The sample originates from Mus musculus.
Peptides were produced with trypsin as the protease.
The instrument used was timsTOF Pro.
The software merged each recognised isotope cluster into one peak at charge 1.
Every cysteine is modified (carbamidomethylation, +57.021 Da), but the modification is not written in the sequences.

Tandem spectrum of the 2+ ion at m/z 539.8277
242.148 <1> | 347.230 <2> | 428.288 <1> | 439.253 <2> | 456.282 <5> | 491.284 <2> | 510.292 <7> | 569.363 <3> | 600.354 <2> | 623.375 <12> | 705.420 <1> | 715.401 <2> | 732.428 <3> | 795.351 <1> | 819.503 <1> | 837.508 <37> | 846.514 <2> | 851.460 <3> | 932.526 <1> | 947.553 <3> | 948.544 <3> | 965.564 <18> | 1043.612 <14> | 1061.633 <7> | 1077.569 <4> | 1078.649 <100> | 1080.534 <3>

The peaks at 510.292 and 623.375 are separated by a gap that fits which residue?
The step is 113.083; leucine or isoleucine (L/I) has residue mass 113.084 and matches it.

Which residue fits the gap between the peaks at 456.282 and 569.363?
The residue mass of leucine or isoleucine (L/I) is 113.084, which matches the gap of 113.081.

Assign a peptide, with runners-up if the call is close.
LQK[hydroxyisobutyryl]LYISK - 90%

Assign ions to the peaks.
b2 (242.148); y3 (347.230); a3 (428.288); b3-NH3 (439.253); b3 (456.282); int K[hydroxyisobutyryl]LY (491.284); y4 (510.292); b4 (569.363); y5 (623.375); b5-NH3 (715.401); b5 (732.428); y6-H2O (819.503); y6 (837.508); y7-H2O (947.553); y7-NH3 (948.544); y7 (965.564); prec (1078.649)

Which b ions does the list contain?
b2, b3, b4 and b5.